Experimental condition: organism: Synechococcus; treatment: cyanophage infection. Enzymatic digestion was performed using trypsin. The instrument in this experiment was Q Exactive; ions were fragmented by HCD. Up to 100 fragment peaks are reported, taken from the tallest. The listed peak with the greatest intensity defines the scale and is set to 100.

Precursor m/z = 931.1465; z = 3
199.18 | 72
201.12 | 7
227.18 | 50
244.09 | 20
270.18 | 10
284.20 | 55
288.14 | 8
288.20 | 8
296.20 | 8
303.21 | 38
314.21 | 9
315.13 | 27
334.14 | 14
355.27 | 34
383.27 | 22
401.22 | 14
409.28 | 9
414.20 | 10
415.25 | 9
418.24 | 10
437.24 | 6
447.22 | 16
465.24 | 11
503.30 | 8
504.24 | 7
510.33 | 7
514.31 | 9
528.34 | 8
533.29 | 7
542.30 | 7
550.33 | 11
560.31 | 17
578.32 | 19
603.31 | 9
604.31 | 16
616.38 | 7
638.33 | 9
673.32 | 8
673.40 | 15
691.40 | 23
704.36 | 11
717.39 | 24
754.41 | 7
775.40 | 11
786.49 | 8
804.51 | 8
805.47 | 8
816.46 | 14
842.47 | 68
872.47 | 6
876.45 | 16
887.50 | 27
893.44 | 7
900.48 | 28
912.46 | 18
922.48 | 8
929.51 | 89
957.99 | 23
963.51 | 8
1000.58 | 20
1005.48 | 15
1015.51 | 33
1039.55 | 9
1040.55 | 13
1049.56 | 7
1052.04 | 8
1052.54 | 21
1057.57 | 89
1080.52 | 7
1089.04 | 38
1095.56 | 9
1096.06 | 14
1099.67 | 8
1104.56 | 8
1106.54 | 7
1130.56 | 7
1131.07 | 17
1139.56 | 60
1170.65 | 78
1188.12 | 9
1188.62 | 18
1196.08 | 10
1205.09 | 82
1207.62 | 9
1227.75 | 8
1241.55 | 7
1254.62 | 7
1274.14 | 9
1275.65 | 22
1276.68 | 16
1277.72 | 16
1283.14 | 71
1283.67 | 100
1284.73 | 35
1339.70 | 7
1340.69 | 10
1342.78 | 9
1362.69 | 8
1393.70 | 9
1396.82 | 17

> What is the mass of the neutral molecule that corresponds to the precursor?
The m/z less the proton mass (1.00728), all multiplied by 3, is 2790.418 Da.

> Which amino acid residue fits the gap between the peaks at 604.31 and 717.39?
Difference 113.08, in line with leucine or isoleucine (L/I) (residue mass 113.08).

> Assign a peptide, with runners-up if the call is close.
IIGVMTFDDGGEVDDKVIAVLADDKR, probability 0.99

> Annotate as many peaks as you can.
199.18 = a2 | 227.18 = b2 | 244.09 = int(GGE) | 270.18 = int(IGV) | 284.20 = b3 | 288.14 = int(GVM) | 303.21 = y2 | 355.27 = a4 | 383.27 = b4 | 401.22 = int(IGVM) | 418.24 = y3 | 514.31 = b5 | 550.33 = y10++ | 604.31 = y5 | 717.39 = y6 | 816.46 = y7 | 887.50 = y8 | 900.48 = y17++ | 957.99 = y18++ | 1000.58 = y9 | 1015.51 = y19++ | 1080.52 = y20-NH3++ | 1089.04 = y20++ | 1130.56 = y21-H2O++ | 1131.07 = y21-NH3++ | 1139.56 = y21++ | 1196.08 = y22-H2O++ | 1205.09 = y22++ | 1227.75 = y11 | 1254.62 = y23++ | 1274.14 = y24-H2O++ | 1283.14 = y24++ | 1342.78 = y12

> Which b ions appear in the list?
b2, b3, b4 and b5.

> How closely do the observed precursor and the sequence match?
The computed m/z is 931.1443; the error is therefore +2.4 ppm.